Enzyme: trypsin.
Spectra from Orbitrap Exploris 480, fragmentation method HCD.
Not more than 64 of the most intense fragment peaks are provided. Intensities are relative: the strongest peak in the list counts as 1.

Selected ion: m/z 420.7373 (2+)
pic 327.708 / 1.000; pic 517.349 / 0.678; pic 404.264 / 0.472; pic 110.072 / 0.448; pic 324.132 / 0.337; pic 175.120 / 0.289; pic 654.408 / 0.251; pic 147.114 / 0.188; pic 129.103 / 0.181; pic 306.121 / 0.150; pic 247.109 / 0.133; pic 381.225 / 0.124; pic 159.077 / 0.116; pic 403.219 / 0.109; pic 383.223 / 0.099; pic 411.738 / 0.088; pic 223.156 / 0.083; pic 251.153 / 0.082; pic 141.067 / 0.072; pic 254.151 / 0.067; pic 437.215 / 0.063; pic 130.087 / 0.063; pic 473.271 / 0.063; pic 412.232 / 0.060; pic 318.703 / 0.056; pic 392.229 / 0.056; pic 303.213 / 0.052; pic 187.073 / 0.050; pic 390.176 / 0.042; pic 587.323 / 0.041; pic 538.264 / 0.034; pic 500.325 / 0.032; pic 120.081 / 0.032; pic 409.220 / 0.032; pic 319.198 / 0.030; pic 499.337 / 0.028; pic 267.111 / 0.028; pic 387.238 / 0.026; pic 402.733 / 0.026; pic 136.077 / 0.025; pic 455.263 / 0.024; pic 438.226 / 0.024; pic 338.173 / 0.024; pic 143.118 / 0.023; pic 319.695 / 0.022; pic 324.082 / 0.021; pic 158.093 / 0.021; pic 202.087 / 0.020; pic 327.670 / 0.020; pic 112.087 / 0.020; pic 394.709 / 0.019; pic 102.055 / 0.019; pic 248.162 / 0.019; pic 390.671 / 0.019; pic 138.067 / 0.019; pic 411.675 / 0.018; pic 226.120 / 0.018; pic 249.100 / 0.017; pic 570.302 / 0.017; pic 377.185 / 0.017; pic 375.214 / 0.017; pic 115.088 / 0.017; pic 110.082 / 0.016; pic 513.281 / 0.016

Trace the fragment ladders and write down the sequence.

Precursor (2+) at m/z 420.7373: neutral mass 839.460 Da.

Reading the y ions from the C-terminus, with water plus a proton (19.018) as the start:
y1 175.120: +156.102 = R
y2 303.213: +128.093 = K
y3 404.264: +101.051 = T
y4 517.349: +113.085 = L/I
y5 654.408: +137.059 = H
Interval from the last y ion to the full peptide (MH+): 186.06 = a gap, perhaps W, or A + D, or E + G

The b ladder begins at 1.007 (a proton) and is read from the N-terminus:
b? 187.073: +186.066 = a gap, perhaps W, or A + D, or E + G
b? 324.132: +137.059 = H
b? 437.215: +113.083 = L/I
b? 538.264: +101.049 = T
Taking water and the last b ion from MH+ leaves 284.19 = a gap, perhaps K + R

What the steps support is [186.066]HLTKR; they leave the rest open. Any L could be I.

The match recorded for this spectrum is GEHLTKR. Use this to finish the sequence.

Gap 186.066 -> GE (186.064)
Calculated mass 839.461 Da; observed 839.460 Da.

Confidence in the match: 0.90
Peak annotations:
immonium E	102.055
immonium H	110.072
immonium R-NH3	112.087
y1-NH3	158.093
a2	159.077
y1	175.120
b2	187.073
int(HL-CO)	223.156
int(EH-H2O)	249.100
int(HL)	251.153
int(EH)	267.111
y2	303.213
b3-H2O	306.121
y5-H2O^2	318.703
b3	324.132
y5^2	327.708
y6-H2O^2	383.223
y3-NH3	387.238
y6^2	392.229
y3	404.264
a4	409.220
prec-H2O^2	411.738
b4	437.215
y4-H2O	499.337
y4-NH3	500.325
y4	517.349
b5	538.264
y5	654.408